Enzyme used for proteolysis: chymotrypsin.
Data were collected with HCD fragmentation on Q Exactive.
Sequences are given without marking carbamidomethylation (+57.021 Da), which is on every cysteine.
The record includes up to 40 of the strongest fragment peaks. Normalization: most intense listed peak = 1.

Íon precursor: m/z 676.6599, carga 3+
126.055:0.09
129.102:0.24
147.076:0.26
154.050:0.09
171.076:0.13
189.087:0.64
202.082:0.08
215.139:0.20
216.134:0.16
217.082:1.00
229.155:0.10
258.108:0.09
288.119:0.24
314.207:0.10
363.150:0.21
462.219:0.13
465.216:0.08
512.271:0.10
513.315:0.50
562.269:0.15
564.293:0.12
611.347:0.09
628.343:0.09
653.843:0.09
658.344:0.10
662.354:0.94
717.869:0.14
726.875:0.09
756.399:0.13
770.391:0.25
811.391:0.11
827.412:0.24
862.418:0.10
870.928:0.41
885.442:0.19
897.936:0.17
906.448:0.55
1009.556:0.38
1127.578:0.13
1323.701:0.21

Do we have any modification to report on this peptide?
No, nothing to report.

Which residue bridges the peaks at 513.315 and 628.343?
Spacing 115.028 -> aspartate (D), residue mass 115.027.

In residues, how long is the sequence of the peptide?
18 amino acid residues.

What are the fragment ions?
189.09 is a2, 202.08 is int(SN), 217.08 is b2, 229.16 is y2, 258.11 is int(EQ), 288.12 is b3, 513.32 is y4, 564.29 is y9++, 628.34 is y5, 653.84 is y11-NH3++, 662.35 is y11++, 717.87 is y12-H2O++, 726.88 is y12++, 756.40 is y6, 770.39 is y13++, 827.41 is y14++, 862.42 is y15-NH3++, 870.93 is y15++, 885.44 is y7, 897.94 is y16-NH3++, 906.45 is y16++, 1127.58 is y9, 1323.70 is y11

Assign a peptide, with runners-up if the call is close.
SEASNSEPVNKEQDQRPL (0.99)

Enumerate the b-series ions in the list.
b2 and b3.